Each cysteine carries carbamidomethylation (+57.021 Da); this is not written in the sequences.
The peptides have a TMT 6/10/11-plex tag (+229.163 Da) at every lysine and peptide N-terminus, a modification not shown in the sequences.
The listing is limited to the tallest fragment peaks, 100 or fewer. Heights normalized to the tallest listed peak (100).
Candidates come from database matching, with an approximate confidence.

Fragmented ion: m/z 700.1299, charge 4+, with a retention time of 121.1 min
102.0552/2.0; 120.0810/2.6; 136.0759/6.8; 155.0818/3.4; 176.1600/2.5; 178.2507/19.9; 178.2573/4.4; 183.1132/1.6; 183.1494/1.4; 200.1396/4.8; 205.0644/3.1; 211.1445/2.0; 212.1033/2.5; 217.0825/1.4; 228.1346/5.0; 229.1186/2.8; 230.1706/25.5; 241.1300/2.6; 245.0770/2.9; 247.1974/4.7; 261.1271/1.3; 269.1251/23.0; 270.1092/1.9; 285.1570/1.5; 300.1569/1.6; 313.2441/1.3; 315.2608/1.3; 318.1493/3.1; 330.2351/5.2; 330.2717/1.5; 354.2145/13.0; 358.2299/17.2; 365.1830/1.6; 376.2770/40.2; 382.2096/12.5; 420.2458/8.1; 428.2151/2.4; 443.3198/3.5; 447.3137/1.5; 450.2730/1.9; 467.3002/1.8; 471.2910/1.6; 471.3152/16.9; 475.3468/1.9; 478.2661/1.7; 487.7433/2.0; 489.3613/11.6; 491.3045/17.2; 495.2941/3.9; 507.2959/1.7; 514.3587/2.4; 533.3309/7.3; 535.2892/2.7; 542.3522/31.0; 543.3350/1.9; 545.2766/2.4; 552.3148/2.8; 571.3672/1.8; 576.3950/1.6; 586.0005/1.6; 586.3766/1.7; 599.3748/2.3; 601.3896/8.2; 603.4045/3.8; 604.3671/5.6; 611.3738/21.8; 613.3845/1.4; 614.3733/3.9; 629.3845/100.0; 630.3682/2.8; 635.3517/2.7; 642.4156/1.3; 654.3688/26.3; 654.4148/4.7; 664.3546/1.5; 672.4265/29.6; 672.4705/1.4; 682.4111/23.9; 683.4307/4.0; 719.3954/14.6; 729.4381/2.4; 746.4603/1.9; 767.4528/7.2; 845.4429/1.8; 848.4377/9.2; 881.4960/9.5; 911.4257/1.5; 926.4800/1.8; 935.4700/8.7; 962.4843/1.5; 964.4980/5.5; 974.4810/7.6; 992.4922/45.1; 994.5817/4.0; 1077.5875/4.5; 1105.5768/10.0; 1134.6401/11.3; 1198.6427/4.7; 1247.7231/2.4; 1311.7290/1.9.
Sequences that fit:
1. W[+3.9949]IADESGIPGNIIGM[+15.9949]INIYDK: 85%
2. something unlisted: 15%
Chemical formula: C120[13C]8H203N27[15N]2O38S
Precursor error: +4.7 ppm
Matched intensity: 44%
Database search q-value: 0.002
Neutral mass: 2796.490 Da
Order not shown by the fragments: P9-I12, G14-M15
Interpreted peaks:
| m/z | ion |
|---|---|
| 102.0552 | imm(E) |
| 136.0759 | imm(Y) |
| 230.1706 | intact tag |
| 269.1251 | int PGN |
| 285.1570 | int GNI |
| 300.1569 | int IAD |
| 318.1493 | int IGM[+15.9949] |
| 376.2770 | y1 |
| 382.2096 | int IPGN |
| 420.2458 | b1 |
| 491.3045 | y2 |
| 495.2941 | int PGNII |
| 533.3309 | b2 |
| 552.3148 | int PGNIIG |
| 604.3671 | b3 |
| 654.3688 | y3 |
| 719.3954 | b4 |
| 767.4528 | y4 |
| 848.4377 | b5 |
| 881.4960 | y5 |
| 935.4700 | b6 |
| 964.4980 | a7 |
| 974.4810 | b7-H2O |
| 992.4922 | b7 |
| 994.5817 | y6 |
| 1077.5875 | a8 |
| 1105.5768 | b8 |
| 1134.6401 | y8-CH4SO |
| 1198.6427 | y8 |
| 1247.7231 | y9-CH4SO |
| 1311.7290 | y9 |

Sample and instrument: Sample source (organism): Desulfitobacterium hafniense DCB-2. Conditions of this sample: strain: DCB-2; material: cells; extract: OFF-Gel peptide fraction; fraction: 01. Enzymatic digestion was performed using trypsin. How were the spectra acquired? On Orbitrap Fusion Lumos, using HCD.